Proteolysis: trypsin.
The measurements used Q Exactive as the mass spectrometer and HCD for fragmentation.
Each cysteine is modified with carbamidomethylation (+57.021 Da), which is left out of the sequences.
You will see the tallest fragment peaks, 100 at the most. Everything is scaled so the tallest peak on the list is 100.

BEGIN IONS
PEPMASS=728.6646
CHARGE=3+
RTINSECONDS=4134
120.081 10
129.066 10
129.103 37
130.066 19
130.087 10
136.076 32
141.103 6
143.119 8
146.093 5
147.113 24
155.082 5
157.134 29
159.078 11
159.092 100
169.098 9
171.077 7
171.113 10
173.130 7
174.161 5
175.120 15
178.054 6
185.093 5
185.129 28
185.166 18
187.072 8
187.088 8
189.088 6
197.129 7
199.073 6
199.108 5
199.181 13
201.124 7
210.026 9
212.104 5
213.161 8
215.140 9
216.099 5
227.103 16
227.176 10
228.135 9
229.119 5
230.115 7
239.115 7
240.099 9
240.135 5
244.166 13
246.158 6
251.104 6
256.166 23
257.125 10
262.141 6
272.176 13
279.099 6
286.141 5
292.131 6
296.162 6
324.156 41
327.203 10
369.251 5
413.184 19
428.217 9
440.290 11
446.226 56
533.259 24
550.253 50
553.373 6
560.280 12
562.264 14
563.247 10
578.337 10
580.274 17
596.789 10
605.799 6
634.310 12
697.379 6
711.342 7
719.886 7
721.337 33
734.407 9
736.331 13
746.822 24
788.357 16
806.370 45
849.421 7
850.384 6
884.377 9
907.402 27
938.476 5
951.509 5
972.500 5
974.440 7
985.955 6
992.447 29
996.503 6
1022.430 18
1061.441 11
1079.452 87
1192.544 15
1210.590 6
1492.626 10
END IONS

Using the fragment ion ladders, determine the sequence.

For the precursor at m/z 728.6646 in charge state 3+, the neutral mass is 2182.972 Da.

y series from the C-terminal end, starting value H2O + H+ (19.018):
y1 147.113: +128.095 = K
y2 262.141: +115.028 = D
y4 446.226: +184.085 = a mass that would fit P + S
y5 533.259: +87.033 = S
y6 634.310: +101.051 = T
y7 721.337: +87.027 = S
y8 850.384: +129.047 = E
y9 907.402: +57.018 = G
y10 1022.430: +115.028 = D
y11 1079.452: +57.022 = G
y12 1192.544: +113.092 = L/I
Mass difference, last y ion to MH+: 991.44 = a gap, not read here

With a proton (1.007) as the starting point, the b ladder from the N-terminus reads:
b2 257.125: +256.118 = maybe Q + Q
b? 580.274: +323.149 = a mass that would fit H + W
b? 806.370: +226.096 = a mass that would fit E + P
b? 992.447: +186.077 = W

Together the steps give <256.118><323.149><226.096>WLGDGESTS<184.085>DK, with each open stretch written as its mass. L = Leu or Ile.

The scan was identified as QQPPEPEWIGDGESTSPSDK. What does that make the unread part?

256.118: QQ, 256.117 by calculation
323.149: PPE, 323.148 by calculation
226.096: PE, 226.095 by calculation
184.085: PS, 184.085 by calculation
Total: 2182.965 Da calculated, 2182.972 Da from the precursor.

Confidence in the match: 0.99
What each peak is: y(1)-H2O (129.10), y(1)-NH3 (130.09), internal-IG-CO (143.12), y(1) (147.11), internal-GE-CO (159.08), W immonium (159.09), internal-ST-H2O (171.08), internal-IG (171.11), internal-SP (185.09), internal-GE (187.07), internal-ST (189.09), internal-PE-CO (199.11), internal-PE (227.10), b(2)-H2O (239.12), b(2)-NH3 (240.10), b(2) (257.13), y(2) (262.14), internal-IGD (286.14), internal-PPE (324.16), internal-PEW (413.18), y(4)-H2O (428.22), y(4) (446.23), y(5) (533.26), internal-PPEPE (550.25), b(5)-H2O (562.26), b(5)-NH3 (563.25), b(5) (580.27), y(6) (634.31), y(7) (721.34), internal-PPEPEW (736.33), b(7)-H2O (788.36), b(7) (806.37), y(8) (850.38), y(9) (907.40), b(8)-H2O (974.44), b(8) (992.45), y(10) (1022.43), y(11)-H2O (1061.44), y(11) (1079.45), y(12) (1192.54)